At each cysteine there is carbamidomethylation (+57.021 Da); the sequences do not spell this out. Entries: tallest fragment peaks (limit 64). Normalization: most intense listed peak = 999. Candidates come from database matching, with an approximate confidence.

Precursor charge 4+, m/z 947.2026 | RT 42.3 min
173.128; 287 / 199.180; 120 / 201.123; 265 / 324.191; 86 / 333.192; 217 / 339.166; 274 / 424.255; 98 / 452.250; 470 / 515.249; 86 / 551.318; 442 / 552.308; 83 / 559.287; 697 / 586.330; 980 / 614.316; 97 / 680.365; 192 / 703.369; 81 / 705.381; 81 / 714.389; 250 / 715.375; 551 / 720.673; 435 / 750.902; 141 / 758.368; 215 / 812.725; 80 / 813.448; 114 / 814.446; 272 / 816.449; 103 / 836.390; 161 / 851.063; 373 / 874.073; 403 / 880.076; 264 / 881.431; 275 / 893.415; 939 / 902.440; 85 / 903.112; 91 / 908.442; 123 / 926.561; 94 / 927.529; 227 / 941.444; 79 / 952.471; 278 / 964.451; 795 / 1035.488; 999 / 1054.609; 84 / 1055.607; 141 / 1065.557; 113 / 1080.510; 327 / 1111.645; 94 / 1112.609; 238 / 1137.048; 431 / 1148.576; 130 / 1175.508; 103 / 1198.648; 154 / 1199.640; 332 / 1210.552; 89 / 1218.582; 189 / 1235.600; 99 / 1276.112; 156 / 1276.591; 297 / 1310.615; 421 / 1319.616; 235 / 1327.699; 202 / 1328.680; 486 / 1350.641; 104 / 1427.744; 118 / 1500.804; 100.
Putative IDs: {"SLLEDEAARVGGANHSHATQDLYDSIAAGNYPEWK": "90%"}
Molecular formula: C164H245N47O57
Theoretical neutral mass: 3784.7717 Da
Precursor error: +2.5 ppm
Explained intensity: 46%
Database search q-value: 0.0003
Observed mass: 3784.781 Da
Residues the ladder does not order: S1-L2, L3-A18, T19-D21, N30-Y31, P32-E33, W34-K35
Annotated peaks: a2 = 173.128, b2 = 201.123, y2 = 333.192, y4 = 559.287, b21^3+ = 720.673, b23^3+ = 812.725, y6 = 836.390, b24^3+ = 851.063, b25^3+ = 880.076, y7 = 893.415, b18^2+ = 908.442, b27^3+ = 941.444, y8 = 964.451, y9 = 1035.488, b21^2+ = 1080.510, b22^2+ = 1137.048, y10 = 1148.576, b23^2+ = 1218.582, y11 = 1235.600, b25-H2O^2+ = 1310.615, b25^2+ = 1319.616, y12 = 1350.641

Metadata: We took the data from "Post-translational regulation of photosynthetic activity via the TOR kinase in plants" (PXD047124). Sample source (organism): Nicotiana benthamiana. Conditions of this sample: material: leaf; treatment: vehicle (DMSO). Digestion was done with trypsin. Setup: Q Exactive, HCD.